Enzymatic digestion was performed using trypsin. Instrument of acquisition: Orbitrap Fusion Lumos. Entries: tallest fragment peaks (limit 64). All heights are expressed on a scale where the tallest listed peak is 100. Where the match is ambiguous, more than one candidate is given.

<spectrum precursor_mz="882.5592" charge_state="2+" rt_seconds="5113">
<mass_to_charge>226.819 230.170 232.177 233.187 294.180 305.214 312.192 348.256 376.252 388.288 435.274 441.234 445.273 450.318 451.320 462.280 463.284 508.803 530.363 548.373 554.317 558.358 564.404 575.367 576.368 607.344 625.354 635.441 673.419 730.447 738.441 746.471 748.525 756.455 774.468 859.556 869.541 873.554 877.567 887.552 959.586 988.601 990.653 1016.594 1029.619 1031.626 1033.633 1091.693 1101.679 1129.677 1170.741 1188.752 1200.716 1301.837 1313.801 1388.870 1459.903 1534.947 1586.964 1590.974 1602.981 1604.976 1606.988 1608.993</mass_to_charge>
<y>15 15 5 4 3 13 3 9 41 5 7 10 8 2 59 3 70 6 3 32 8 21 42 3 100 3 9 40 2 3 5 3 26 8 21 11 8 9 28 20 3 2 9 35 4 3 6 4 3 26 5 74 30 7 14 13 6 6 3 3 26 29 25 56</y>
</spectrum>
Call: [TMTpro]-ASLPTIELALK[TMTpro]
Est. probability: 99%
Molecular formula: C69[13C]14H144N14[15N]4O22 | Monoisotopic mass: 1763.1054 Da | Mass error: -0.9 ppm | Explained intensity: 77% | Cleavages seen: 10 of 10 | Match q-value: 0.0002 | Order not shown by the fragments: none
Peak identities:
- y1, 451.320
- y2, 564.404
- y3, 635.441
- y4, 748.525
- y5, 877.567
- y6, 990.653
- y7, 1091.693
- y8, 1188.752
- y9, 1301.837
- y10, 1388.870
- b1, 376.252
- b2, 463.284
- b3, 576.368
- b4, 673.419
- b5, 774.468
- b6, 887.552
- b7, 1016.594
- b8, 1129.677
- b9, 1200.716
- b10, 1313.801
- y5-H2O, 859.556
- y8-H2O, 1170.741
- b2-H2O, 445.273
- b3-H2O, 558.358
- b5-H2O, 756.455
- b6-H2O, 869.541
- a1, 348.256
- a3, 548.373
- a5, 746.471
- a7, 988.601
- a8, 1101.679
- p-H2O(2+), 873.554
- internal LPT-H2O, 294.180
- internal LPT, 312.192
- internal PTIE, 441.234
- internal PTIEL, 554.317
- internal PTIELA, 625.354
- whole tag, 305.214